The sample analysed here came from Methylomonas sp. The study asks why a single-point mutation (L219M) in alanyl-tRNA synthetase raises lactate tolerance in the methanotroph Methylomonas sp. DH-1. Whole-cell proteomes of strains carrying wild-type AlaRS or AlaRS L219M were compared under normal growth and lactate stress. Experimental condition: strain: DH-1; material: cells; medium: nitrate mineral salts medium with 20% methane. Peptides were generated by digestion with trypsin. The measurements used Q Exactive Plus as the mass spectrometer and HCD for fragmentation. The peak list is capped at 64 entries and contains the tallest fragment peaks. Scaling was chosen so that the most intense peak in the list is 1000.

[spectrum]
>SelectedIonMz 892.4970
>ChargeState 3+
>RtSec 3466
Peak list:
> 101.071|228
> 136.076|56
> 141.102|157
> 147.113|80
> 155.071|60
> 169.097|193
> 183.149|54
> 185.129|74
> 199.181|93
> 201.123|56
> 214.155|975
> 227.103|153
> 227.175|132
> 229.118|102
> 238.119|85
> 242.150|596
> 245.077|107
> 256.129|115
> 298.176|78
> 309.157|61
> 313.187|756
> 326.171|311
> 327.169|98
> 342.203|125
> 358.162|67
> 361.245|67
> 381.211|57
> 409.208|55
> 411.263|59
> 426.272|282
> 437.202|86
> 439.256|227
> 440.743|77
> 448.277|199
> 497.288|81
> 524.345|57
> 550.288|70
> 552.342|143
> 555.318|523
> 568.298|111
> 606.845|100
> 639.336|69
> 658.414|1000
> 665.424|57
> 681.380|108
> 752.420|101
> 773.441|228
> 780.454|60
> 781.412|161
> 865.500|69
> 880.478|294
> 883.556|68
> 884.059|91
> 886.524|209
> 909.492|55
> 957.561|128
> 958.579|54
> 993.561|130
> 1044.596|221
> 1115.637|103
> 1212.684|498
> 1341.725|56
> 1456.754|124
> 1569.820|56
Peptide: [+57.0215]-AIAIEPEVILLDEPASALDPISTLK
Confidence: medium, 75%
Assignments: 147.113 y1 +K, 361.245 y3 +TL, 448.277 y4 +S, 658.414 y6 +PI, 773.441 y7 +D, 886.524 y8 +L, 957.561 y9 +A, 1044.596 y10 +S, 1115.637 y11 +A, 1212.684 y12 +P, 606.845 y12++, 1341.725 y13 +E, 1456.754 y14 +D, 242.150 b2 +[+57.0215]-AI, 313.187 b3 +A, 426.272 b4 +I, 555.318 b5 +E, 781.412 b7 +PE, 880.478 b8 +V, 993.561 b9 +I, 101.071 a1, 214.155 a2, 141.102 internal-PA-CO, 169.097 internal-PA, 185.129 internal-IA, 199.181 internal-IL-CO, 201.123 internal-IS, 227.103 internal-EP, 227.175 internal-IL, 229.118 internal-EV, 238.119 internal-PAS-H2O, 245.077 internal-DE, 256.129 internal-PAS, 298.176 internal-PIS, 326.171 internal-PEV, 342.203 internal-EVI, 358.162 internal-LDE, 439.256 internal-PEVI, 552.342 internal-PEVIL, 665.424 internal-PEVILL